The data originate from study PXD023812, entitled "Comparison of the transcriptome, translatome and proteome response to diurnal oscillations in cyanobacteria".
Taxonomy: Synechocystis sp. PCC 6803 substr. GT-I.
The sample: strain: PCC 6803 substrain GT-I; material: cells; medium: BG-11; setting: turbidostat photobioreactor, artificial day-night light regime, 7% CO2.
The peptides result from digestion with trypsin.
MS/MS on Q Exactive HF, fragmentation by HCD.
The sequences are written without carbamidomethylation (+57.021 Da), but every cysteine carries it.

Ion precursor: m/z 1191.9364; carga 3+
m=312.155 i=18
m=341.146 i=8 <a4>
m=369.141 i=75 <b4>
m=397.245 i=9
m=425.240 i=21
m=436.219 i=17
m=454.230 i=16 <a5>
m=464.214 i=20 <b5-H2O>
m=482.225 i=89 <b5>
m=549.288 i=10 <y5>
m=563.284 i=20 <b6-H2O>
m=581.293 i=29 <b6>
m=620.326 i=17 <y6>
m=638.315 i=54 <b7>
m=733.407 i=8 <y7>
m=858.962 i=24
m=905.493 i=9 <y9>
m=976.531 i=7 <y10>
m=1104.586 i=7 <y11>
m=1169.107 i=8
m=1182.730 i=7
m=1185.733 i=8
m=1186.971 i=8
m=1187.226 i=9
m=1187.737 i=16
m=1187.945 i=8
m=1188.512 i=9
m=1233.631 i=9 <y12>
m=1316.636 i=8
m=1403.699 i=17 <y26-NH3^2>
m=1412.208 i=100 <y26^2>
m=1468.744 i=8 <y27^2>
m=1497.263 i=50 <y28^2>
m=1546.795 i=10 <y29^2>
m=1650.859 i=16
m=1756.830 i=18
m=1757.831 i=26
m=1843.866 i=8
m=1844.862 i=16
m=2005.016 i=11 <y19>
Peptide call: [Gln->pyro-Glu]-QGAELVGLPENFAFLGNETEKLEQATAIATATEK
ID confidence: strong
Modifications: cyclisation to pyroglutamate on the N-terminus
Elemental formula: C158H249N39O55
Monoisotopic mass: 3572.7886 Da
Precursor error: -0.4 ppm
Intensity explained: 69%
Backbone bonds with an ion: 13 of 33
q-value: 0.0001
Species: Synechocystis sp.
Measured neutral mass: 3572.787 Da
Order not fixed by the main ion series: Q1-E4, P9-L15, G16-L22, T26-A27, T30-K34